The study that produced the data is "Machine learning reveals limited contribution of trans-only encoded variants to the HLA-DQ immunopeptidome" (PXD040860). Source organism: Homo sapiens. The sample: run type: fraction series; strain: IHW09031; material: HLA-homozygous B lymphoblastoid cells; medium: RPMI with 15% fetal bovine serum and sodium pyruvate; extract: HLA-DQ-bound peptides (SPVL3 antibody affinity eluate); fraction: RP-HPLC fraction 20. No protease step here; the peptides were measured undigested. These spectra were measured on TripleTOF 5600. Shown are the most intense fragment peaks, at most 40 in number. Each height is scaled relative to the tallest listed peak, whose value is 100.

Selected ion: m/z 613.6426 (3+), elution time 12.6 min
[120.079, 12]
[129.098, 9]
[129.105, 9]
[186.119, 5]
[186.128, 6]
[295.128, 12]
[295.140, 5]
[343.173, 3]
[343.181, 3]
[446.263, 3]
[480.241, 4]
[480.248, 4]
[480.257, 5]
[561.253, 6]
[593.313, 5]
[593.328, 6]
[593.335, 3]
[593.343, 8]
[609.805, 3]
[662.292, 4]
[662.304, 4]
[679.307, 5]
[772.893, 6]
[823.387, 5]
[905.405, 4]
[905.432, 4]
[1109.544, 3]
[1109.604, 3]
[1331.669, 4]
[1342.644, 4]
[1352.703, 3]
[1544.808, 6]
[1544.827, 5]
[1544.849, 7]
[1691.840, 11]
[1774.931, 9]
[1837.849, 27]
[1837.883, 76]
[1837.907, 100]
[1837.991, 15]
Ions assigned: y2 = 295.128 | y4 = 480.248 | y5 = 593.328 | b3 = 343.173 | b5 = 561.253 | b6 = 662.292 | b8 = 905.405 | b14 = 1544.808 | b14^2 = 772.893 | b15 = 1691.840 | b12-NH3 = 1342.644 | b13-CH4SO = 1352.703 | immonium F = 120.079
Call: GERAM[+15.9949]TKDNNLLGKFE (0.99)
Mods: oxidation on M5; Explained intensity: 19%; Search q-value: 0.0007